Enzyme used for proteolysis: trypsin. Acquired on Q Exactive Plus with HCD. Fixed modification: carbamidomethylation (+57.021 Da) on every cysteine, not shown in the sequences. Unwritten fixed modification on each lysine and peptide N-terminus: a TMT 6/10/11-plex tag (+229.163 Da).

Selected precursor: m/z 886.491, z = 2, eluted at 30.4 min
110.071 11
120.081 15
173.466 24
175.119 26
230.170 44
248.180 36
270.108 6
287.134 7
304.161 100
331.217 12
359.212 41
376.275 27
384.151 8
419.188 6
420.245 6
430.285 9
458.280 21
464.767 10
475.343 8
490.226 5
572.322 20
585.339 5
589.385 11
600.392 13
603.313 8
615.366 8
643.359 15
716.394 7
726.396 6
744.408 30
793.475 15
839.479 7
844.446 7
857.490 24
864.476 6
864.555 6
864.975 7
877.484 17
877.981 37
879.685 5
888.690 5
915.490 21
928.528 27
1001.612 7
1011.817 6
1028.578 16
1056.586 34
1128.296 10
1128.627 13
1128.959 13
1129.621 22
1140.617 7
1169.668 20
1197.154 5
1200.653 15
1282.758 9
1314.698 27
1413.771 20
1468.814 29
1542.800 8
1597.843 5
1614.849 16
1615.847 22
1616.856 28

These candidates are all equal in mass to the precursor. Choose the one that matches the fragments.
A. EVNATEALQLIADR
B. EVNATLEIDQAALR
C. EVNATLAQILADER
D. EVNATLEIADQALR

Best fit: C

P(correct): 99%
Annotated peaks: y1 175.119, intact tag 230.170, y2-NH3 287.134, y2 304.161, a1 331.217, b1 359.212, y3 419.188, a2 430.285, b2 458.280, y4 490.226, b3 572.322, y5 603.313, a4 615.366, b4 643.359, y6 716.394, b5-H2O 726.396, b5 744.408, b6-H2O 839.479, y7 844.446, b6 857.490, parent-H2O²⁺ 877.484, parent-NH3²⁺ 877.981, y8 915.490, b7 928.528, y9 1028.578, b8 1056.586, y10 1129.621, b9 1169.668, y11 1200.653, b10 1282.758, y12 1314.698, y13 1413.771, b12 1468.814, b13 1597.843